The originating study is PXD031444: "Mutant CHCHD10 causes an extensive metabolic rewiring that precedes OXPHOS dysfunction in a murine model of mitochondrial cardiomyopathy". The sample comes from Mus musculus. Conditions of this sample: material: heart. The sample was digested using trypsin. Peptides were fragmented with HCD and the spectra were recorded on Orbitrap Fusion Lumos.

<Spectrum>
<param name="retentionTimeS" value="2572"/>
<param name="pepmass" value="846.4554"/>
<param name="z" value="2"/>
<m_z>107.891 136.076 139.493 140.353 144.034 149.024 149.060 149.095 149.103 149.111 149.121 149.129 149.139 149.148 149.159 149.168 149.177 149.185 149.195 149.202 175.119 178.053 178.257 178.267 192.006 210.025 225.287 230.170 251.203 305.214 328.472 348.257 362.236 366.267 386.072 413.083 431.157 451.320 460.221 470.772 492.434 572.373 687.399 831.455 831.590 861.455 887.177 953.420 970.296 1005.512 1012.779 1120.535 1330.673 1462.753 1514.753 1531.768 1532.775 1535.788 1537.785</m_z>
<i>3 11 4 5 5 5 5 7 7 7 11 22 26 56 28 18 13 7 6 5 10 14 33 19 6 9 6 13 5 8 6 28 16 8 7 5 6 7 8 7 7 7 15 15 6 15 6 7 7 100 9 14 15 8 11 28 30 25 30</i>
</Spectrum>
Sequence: [TMTpro]-GPLDGSPYAQVQR
Conf.: 90%
Runners-up: nothing close
Formula: C68[13C]7H119N19[15N]2O23
Monoisotopic mass: 1690.8963 Da
Mass error: -0.0 ppm
Cleavages seen: 5 of 12
Species: Mus musculus
Matched peaks: 136.076 -> imm(Y) | 175.119 -> y1 | 305.214 -> intact tag | 362.236 -> b1 | 460.221 -> internal PYAQ | 572.373 -> b3 | 687.399 -> b4 | 831.455 -> b6 | 861.455 -> y7 | 1005.512 -> y9 | 1120.535 -> y10 | 1330.673 -> y12